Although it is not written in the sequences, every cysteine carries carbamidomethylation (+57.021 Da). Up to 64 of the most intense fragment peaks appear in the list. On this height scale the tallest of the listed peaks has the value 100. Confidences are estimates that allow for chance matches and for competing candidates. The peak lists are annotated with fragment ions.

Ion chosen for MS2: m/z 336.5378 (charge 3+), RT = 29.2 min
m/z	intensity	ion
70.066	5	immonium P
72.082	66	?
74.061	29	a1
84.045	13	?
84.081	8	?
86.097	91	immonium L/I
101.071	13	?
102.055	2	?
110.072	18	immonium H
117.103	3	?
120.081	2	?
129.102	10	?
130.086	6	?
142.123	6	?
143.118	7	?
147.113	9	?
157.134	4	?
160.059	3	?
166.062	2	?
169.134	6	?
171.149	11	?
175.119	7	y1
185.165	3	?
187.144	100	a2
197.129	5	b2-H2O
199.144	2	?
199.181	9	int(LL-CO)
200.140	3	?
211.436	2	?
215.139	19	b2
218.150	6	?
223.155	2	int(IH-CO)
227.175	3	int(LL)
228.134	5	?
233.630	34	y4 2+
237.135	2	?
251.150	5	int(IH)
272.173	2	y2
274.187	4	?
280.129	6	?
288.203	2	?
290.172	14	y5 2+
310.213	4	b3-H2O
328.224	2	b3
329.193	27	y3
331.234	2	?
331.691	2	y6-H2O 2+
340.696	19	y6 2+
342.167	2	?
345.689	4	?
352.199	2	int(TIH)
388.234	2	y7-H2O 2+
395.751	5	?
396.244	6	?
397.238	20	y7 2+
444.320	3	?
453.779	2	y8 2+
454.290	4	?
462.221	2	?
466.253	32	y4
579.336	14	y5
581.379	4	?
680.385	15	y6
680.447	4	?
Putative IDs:
1. TLLTIHGPR (99%)
Modifications: none
Calculated mass: 1006.5924 Da
Share of listed intensity explained: 66%
Bond coverage: 8 of 8
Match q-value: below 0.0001
Source protein: Xanthine and CO dehydrogenase, maturation factor (coxF, Q0KEI8)
Species: Cupriavidus necator
Probable co-eluting peptide: VVQVHLLAK (3+), giving y1 = 147.113, b2 = 199.144, y2 = 218.150, y3 = 331.234, y4 = 444.320, y5 = 581.379, y6 = 680.447

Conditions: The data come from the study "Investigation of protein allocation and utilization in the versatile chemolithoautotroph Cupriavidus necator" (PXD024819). Material from Cupriavidus necator H16 was analysed. The study asks how the chemolithoautotroph Cupriavidus necator H16 allocates its proteome across growth conditions. Cells were grown in chemostats limited by fructose, formate, succinate or ammonium, with the dilution (growth) rate raised stepwise from 0.05 to 0.25 per hour. Steady-state proteomes were quantified label-free and used to constrain a resource balance analysis model. The protein sample was treated with trypsin for digestion. Fragmentation was carried out by HCD, with Q Exactive HF as the instrument.